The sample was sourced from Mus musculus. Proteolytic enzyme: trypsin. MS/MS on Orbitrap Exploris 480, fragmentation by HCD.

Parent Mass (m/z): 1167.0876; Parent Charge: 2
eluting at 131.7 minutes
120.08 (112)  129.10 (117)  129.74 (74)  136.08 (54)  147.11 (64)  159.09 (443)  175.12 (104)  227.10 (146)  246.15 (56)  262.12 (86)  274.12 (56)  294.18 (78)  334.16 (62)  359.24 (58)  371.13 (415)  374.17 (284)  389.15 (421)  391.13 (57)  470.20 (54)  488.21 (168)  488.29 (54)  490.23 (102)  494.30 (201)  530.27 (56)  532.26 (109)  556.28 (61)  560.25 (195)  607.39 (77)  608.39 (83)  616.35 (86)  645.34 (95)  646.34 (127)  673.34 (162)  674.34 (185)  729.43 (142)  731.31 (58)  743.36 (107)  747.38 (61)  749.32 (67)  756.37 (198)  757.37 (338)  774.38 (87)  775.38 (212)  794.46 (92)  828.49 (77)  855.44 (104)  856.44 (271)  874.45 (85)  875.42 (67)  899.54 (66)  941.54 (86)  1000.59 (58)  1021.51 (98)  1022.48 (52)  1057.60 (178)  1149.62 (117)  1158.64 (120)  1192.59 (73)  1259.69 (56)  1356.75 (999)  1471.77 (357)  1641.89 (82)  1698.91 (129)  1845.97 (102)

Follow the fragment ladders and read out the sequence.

The precursor at m/z 1167.0876, charge 2+, has a neutral mass of 2332.161 Da.

y ladder, starting at 19.018 for water plus a proton, read from the C-terminus:
y1 175.12: +156.10 = R
y2 246.15: +71.03 = A
y3 359.24: +113.09 = L/I
y4 488.29: +129.05 = E
y5 616.35: +128.06 = Q
y6 729.43: +113.08 = L/I
y7 828.49: +99.06 = V
y8 899.54: +71.05 = A
y9 1000.59: +101.05 = T
y10 1057.60: +57.01 = G
y11 1158.64: +101.04 = T
y12 1259.69: +101.05 = T
y13 1356.75: +97.06 = P
y14 1471.77: +115.02 = D
y16 1641.89: +170.12 = perhaps A + V, or G + L/I (order unknown)
y17 1698.91: +57.02 = G
y18 1845.97: +147.06 = F
Subtract the last y ion from the whole peptide (MH+): 487.20 = a stretch that the mass alone does not identify

b ladder, read from the N-terminal end, beginning with a proton (1.007):
b? 389.15: +388.14 = a stretch that the mass alone does not identify
b? 488.21: +99.06 = V
b? 749.32: +261.11 = perhaps F + N (order unknown)

The complement of y 1641.89 lies 57.03 from b 749.32: G
The complement of y 1471.77 lies 113.09 from b 749.32: L/I

Combined: [388.14 Da]VFGGLDPTTGTAVLQELAR. These steps give only the mass of each gap. I and L are not distinguished.

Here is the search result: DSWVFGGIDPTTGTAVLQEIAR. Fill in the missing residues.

- DSW: calculated 388.138, observed 388.14
Peptide mass: 2332.170 Da (calculated).

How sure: almost certain, 99%
Fragment assignments: imm(F) at 120.08 | imm(W) at 159.09 | y1 at 175.12 | y2 at 246.15 | int(FGG) at 262.12 | int(SW) at 274.12 | y3 at 359.24 | b3-H2O at 371.13 | b3 at 389.15 | b4-H2O at 470.20 | b4 at 488.21 | y4 at 488.29 | y5 at 616.35 | y6 at 729.43 | b7-H2O at 731.31 | b7 at 749.32 | y7 at 828.49 | y8 at 899.54 | y9 at 1000.59 | y10 at 1057.60 | y11 at 1158.64 | y12 at 1259.69 | y13 at 1356.75 | y14 at 1471.77 | y16 at 1641.89 | y17 at 1698.91 | y18 at 1845.97